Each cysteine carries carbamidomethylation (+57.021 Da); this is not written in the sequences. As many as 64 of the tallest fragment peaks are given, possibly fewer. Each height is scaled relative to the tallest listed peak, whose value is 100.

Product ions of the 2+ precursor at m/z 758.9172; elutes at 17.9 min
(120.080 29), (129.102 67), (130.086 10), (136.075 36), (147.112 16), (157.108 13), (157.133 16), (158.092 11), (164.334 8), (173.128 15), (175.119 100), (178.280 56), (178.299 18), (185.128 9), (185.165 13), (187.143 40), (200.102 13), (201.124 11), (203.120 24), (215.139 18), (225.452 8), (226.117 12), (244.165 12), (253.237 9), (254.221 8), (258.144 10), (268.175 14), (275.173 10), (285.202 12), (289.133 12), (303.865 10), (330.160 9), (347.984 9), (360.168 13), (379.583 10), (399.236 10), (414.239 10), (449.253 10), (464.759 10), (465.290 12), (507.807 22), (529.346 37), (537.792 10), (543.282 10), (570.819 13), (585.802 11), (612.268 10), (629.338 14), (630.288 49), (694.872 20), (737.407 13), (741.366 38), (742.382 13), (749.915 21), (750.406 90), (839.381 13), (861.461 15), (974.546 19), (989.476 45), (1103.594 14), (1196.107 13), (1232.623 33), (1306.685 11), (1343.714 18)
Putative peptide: KREELSNVLAAMR (99%)
Mods: none | Elemental formula: C63H113N21O20S | Mass error: +0.5 ppm | Matched intensity: 33% | Cleavages seen: 7 of 12 | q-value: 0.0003 | From protein: Large ribosomal subunit protein eL36 (Rpl36, P47964) | Protein positions: 86-98 | Protein's organism: Mus musculus | Observed mass: 1515.820 Da | Order taken from the database: S6-A10, A11-M12
Interpreted peaks:
(120.080 29) "unassigned", (129.102 67) "unassigned", (130.086 10) "unassigned", (136.075 36) "unassigned", (147.112 16) "unassigned", (157.108 13) "y1-18", (157.133 16) "unassigned", (158.092 11) "y1-17", (164.334 8) "unassigned", (173.128 15) "unassigned", (175.119 100) "y1", (178.280 56) "unassigned", (178.299 18) "unassigned", (185.128 9) "unassigned", (185.165 13) "unassigned", (187.143 40) "unassigned", (200.102 13) "unassigned", (201.124 11) "unassigned", (203.120 24) "unassigned", (215.139 18) "unassigned", (225.452 8) "unassigned", (226.117 12) "unassigned", (244.165 12) "unassigned", (253.237 9) "unassigned", (254.221 8) "unassigned", (258.144 10) "unassigned", (268.175 14) "b2-17", (275.173 10) "unassigned", (285.202 12) "b2", (289.133 12) "y2-17", (303.865 10) "unassigned", (330.160 9) "unassigned", (347.984 9) "unassigned", (360.168 13) "y3-17", (379.583 10) "unassigned", (399.236 10) "unassigned", (414.239 10) "b3", (449.253 10) "unassigned", (464.759 10) "unassigned", (465.290 12) "unassigned", (507.807 22) "unassigned", (529.346 37) "unassigned", (537.792 10) "unassigned", (543.282 10) "b4", (570.819 13) "b10^2+", (585.802 11) "unassigned", (612.268 10) "unassigned", (629.338 14) "unassigned", (630.288 49) "unassigned", (694.872 20) "y12^2+", (737.407 13) "unassigned", (741.366 38) "unassigned", (742.382 13) "unassigned", (749.915 21) "prec-18^2+", (750.406 90) "prec-17^2+", (839.381 13) "unassigned", (861.461 15) "y8", (974.546 19) "y9", (989.476 45) "unassigned", (1103.594 14) "y10", (1196.107 13) "unassigned", (1232.623 33) "y11", (1306.685 11) "unassigned", (1343.714 18) "unassigned"

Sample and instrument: Sample organism: Mus musculus. The sample: material: chromatoid body from testis; genotype: control (Smg6 floxed, Ngn3-Cre negative); extract: DDX4 immunoprecipitation (chromatoid body isolation). Cleavage enzyme: trypsin. Precursors were fragmented using HCD; instrument: LTQ Orbitrap Elite.